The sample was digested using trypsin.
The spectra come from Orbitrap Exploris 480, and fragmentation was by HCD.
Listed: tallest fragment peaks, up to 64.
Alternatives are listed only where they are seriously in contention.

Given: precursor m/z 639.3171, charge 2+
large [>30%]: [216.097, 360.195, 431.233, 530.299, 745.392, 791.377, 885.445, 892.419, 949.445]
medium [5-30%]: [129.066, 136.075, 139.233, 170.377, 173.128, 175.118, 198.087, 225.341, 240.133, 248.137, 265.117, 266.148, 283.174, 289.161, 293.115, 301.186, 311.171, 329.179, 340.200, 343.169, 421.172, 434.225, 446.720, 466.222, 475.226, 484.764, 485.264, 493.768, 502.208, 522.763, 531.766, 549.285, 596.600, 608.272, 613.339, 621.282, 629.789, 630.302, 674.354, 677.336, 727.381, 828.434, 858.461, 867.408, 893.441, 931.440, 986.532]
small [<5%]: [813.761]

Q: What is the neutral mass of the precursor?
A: In daltons, 1276.620, from (m/z − 1.00728) × 2.

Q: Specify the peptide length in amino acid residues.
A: Residues: 13.

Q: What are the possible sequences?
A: AGSLGTNM[+15.9949]VAANR
Confidence: confident, 99%

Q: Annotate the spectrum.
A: 175.118: y1, 289.161: y2, 360.195: y3, 431.233: y4, 530.299: y5, 677.336: y6, 791.377: y7, 892.419: y8, 446.720: y8^2+, 949.445: y9, 475.226: y9^2+, 531.766: y10^2+, 129.066: b2, 216.097: b3, 329.179: b4, 343.169: y3-NH3, 613.339: y6-CH4SO, 727.381: y7-CH4SO, 885.445: y9-CH4SO, 931.440: y9-H2O, 466.222: y9-H2O^2+, 522.763: y10-H2O^2+, 198.087: b3-H2O, 311.171: b4-H2O, 301.186: a4, 630.302: p-H2O^2+

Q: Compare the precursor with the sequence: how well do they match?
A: Compared with the calculated m/z (639.3170), the error amounts to +0.2 ppm.